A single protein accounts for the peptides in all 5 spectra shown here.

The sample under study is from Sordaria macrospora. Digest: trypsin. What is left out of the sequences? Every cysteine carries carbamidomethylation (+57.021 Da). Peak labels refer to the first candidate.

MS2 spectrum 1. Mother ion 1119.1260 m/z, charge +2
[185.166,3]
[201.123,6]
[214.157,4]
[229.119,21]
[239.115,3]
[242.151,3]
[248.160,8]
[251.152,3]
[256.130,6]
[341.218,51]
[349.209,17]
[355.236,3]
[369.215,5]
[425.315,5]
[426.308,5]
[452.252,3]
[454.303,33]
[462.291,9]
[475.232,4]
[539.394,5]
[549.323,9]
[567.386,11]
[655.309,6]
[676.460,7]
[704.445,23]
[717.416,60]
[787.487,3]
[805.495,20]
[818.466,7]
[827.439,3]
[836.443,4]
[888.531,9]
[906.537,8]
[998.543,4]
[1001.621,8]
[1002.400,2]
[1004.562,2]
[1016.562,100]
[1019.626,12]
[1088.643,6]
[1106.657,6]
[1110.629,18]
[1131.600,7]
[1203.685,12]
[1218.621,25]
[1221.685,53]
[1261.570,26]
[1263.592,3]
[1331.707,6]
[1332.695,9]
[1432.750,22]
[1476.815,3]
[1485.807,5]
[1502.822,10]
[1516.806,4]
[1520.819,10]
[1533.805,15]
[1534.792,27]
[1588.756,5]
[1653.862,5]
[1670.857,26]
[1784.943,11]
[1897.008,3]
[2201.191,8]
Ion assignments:
248.160  y2+
349.209  y3+
462.291  y4+
549.323  y5+
717.416  y7+
818.466  y8+
1016.562  y10+
1131.600  y11+
1218.621  y12+
1331.707  y13+
1432.750  y14+
1533.805  y15+
1670.857  y16+
1897.008  y18+
341.218  b3+
454.303  b4+
567.386  b5+
704.445  b6+
805.495  b7+
906.537  b8+
1019.626  b9+
1106.657  b10+
1221.685  b11+
1520.819  b14+
998.543  y10-H2O+
787.487  b7-H2O+
888.531  b8-H2O+
1001.621  b9-H2O+
1088.643  b10-H2O+
1203.685  b11-H2O+
1502.822  b14-H2O+
836.443  b16-NH3++
185.166  a2+
426.308  a4+
539.394  a5+
201.123  internal-LS
214.157  internal-QI-CO
239.115  internal-HT
242.151  internal-QI
251.152  internal-LH
256.130  internal-PAS
355.236  internal-QIL
369.215  internal-PASL
Candidate: LVQILHTTLSDPTTPASLTTK
Est. probability: 0.99

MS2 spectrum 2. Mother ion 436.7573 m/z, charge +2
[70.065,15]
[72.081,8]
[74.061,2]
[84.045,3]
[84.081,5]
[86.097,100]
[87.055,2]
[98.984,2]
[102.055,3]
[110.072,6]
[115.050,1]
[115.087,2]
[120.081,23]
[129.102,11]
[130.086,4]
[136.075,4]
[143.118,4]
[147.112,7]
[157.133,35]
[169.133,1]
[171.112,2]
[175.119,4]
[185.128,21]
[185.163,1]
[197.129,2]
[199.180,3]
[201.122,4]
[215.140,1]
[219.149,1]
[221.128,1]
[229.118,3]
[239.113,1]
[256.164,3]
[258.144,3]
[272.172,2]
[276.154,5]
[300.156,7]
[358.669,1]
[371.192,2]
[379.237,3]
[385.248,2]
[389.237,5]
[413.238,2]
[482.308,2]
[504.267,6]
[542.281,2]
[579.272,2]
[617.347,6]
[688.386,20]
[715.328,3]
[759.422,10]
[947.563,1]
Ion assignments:
147.112  y1+
276.154  y2+
389.237  y3+
504.267  y4+
617.347  y5+
688.386  y6+
759.422  y7+
185.128  b2+
256.164  b3+
129.102  y1-H2O+
130.086  y1-NH3+
258.144  y2-H2O+
157.133  a2+
201.122  internal-LD-CO
229.118  internal-LD
300.156  internal-ALD
371.192  internal-AALD
413.238  internal-ALDL
84.045  imm. E-H2O
84.081  imm. K-NH3
86.097  imm. L/I
102.055  imm. E
Candidate: LAALDLEK
Est. probability: 0.99

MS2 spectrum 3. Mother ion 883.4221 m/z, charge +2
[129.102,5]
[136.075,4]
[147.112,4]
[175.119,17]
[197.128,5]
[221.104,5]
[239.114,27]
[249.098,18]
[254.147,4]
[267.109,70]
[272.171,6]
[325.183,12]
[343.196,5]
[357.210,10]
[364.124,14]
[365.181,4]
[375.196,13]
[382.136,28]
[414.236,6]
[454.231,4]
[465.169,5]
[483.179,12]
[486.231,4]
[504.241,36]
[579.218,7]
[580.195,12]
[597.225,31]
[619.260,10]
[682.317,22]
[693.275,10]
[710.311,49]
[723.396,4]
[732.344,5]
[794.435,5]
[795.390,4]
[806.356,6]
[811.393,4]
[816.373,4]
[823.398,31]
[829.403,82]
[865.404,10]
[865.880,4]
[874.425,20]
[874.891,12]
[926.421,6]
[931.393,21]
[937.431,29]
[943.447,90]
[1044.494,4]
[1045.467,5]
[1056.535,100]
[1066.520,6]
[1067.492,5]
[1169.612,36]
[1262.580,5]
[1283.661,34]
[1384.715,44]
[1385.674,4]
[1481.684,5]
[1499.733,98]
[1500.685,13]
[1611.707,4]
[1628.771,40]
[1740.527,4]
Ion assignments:
175.119  y1+
375.196  y3+
504.241  y4+
619.260  y5+
732.344  y6+
829.403  y7+
943.447  y8+
1056.535  y9+
1169.612  y10+
1283.661  y11+
1384.715  y12+
1499.733  y13+
1628.771  y14+
267.109  b2+
382.136  b3+
483.179  b4+
597.225  b5+
710.311  b6+
823.398  b7+
937.431  b8+
1262.580  b11+
486.231  y4-H2O+
811.393  y7-H2O+
926.421  y8-NH3+
249.098  b2-H2O+
364.124  b3-H2O+
465.169  b4-H2O+
579.218  b5-H2O+
580.195  b5-NH3+
693.275  b6-NH3+
806.356  b7-NH3+
239.114  a2+
682.317  a6+
874.425  precursor-H2O++
874.891  precursor-NH3++
Candidate: HEDTNIINPLDEAER
Est. probability: 0.99

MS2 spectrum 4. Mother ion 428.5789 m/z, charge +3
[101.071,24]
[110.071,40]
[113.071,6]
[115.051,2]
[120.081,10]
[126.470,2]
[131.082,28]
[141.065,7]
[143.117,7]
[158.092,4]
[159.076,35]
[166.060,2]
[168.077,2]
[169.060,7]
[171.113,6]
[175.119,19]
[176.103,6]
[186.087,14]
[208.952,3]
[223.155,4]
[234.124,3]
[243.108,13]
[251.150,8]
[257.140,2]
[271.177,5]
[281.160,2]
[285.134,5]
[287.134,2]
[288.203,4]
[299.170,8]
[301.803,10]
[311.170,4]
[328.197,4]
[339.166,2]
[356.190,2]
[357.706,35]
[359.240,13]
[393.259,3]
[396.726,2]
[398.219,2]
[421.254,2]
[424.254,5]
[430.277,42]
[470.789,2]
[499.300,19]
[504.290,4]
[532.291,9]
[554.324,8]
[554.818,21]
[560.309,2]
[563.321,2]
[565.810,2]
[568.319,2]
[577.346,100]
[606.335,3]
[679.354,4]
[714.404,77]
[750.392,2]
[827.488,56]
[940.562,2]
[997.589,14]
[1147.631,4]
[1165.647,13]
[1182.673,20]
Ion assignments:
175.119  y1+
288.203  y2+
359.240  y3+
430.277  y4+
577.346  y5+
714.404  y6+
357.706  y6++
827.488  y7+
470.789  y8++
997.589  y9+
499.300  y9++
1182.673  y11+
159.076  b2+
287.134  b3+
158.092  y1-NH3+
271.177  y2-NH3+
554.818  y10-NH3++
1165.647  y11-NH3+
141.065  b2-H2O+
131.082  a2+
143.117  internal-GL-CO
171.113  internal-GL
186.087  internal-GQ
223.155  internal-LH-CO
243.108  internal-GQG
251.150  internal-LH
257.140  internal-HF-CO
285.134  internal-HF
299.170  internal-QGL
356.190  internal-GQGL
398.219  internal-LHF
421.254  internal-GLLH
101.071  imm. Q
110.071  imm. H
120.081  imm. F
Candidate: TGQGLLHFAALR
Est. probability: 0.99

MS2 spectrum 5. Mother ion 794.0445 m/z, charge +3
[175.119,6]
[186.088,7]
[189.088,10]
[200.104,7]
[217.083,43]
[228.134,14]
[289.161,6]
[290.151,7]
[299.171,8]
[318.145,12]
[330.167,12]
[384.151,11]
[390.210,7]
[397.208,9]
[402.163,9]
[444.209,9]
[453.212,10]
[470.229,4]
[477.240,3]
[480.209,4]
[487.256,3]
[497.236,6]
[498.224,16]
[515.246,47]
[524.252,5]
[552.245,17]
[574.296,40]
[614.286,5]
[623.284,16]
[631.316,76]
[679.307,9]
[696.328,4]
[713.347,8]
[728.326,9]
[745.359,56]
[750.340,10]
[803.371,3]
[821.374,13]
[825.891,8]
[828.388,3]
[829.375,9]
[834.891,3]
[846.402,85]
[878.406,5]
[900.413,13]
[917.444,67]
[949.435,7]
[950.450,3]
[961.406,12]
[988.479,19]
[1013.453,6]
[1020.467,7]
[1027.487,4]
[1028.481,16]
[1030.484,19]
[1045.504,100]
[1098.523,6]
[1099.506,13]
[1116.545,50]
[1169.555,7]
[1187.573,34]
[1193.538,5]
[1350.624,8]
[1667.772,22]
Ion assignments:
175.119  y1+
289.161  y2+
390.210  y3+
477.240  y4+
574.296  y5+
631.316  y6+
745.359  y7+
846.402  y8+
917.444  y9+
988.479  y10+
1045.504  y11+
1116.545  y12+
1187.573  y13+
1350.624  y14+
1667.772  y17+
217.083  b2+
330.167  b3+
444.209  b4+
515.246  b5+
713.347  b7+
1030.484  b10+
1193.538  b11+
614.286  y6-NH3+
728.326  y7-NH3+
828.388  y8-H2O+
829.375  y8-NH3+
900.413  y9-NH3+
1027.487  y11-H2O+
1028.481  y11-NH3+
1098.523  y12-H2O+
1099.506  y12-NH3+
1169.555  y13-H2O+
825.891  y17-NH3++
497.236  b5-H2O+
498.224  b5-NH3+
696.328  b7-NH3+
1013.453  b10-NH3+
189.088  a2+
186.088  internal-NA
200.104  internal-AAG
228.134  internal-IN
299.171  internal-INA
318.145  internal-PGY
552.245  internal-PGYYA
623.284  internal-PGYYAA
679.307  internal-PTPGYY
Candidate: SEINAPTPGYYAAGAATNGPSTNR
Est. probability: 0.99

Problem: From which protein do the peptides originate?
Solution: DNA mismatch repair protein HSM3 N-terminal domain-containing protein (SMACR_09050, A0A8S8ZKG2).

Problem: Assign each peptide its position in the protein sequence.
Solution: LVQILHTTLSDPTTPASLTTK (56-76), HEDTNIINPLDEAER (227-241), LAALDLEK (262-269), SEINAPTPGYYAAGAATNGPSTNR (273-296), TGQGLLHFAALR (336-347).

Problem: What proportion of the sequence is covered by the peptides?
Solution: 18% of the protein: 80 of 439 residues.